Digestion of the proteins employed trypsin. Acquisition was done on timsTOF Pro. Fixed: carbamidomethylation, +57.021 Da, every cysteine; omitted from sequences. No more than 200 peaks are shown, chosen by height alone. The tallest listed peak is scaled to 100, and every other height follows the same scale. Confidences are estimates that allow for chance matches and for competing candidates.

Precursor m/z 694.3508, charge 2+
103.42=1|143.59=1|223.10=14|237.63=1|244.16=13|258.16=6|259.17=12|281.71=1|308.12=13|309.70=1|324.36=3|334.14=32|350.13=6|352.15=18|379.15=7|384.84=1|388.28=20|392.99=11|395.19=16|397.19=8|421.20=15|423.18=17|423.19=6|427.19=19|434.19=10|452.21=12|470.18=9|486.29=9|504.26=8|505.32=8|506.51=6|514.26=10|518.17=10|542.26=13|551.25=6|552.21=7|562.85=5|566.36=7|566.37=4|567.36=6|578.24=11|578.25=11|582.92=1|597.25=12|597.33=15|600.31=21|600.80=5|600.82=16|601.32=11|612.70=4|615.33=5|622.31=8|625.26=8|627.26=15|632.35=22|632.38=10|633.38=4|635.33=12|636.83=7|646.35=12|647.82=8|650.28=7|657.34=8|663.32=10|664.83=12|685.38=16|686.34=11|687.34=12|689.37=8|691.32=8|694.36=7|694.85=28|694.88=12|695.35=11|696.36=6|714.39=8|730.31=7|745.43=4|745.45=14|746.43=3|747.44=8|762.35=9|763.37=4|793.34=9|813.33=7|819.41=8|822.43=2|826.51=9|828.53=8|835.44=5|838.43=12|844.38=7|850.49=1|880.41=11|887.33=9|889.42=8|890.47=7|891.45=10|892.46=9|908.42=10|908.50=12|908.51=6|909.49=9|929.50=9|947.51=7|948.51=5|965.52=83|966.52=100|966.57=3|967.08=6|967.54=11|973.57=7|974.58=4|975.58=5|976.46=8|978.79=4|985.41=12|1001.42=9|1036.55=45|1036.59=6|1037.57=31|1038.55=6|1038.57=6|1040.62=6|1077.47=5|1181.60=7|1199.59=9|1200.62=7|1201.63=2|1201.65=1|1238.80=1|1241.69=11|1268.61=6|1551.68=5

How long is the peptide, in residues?
Residue count: 12.

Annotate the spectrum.
b3-H2O+ 334.14
b3+ 352.15
y3+ 388.28
a4+ 395.19
b4+ 423.18
y4-NH3+ 486.29
y10++ 600.31
y5-NH3+ 615.33
b6-H2O+ 625.26
y5+ 632.35
y6+ 745.45
y7+ 908.50
y8-H2O+ 947.51
y8-H2O+ 13C 948.51
y8+ 965.52
y8+ 13C 966.52
y9+ 1036.55
y9+ 13C 1037.57
y9+ 13C2 1038.57
y10-H2O+ 1181.60

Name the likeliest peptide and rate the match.
TSYAGYIEDLKK
Probability: 99%

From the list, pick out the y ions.
y3, y5, y6, y7, y8, y9 and y10.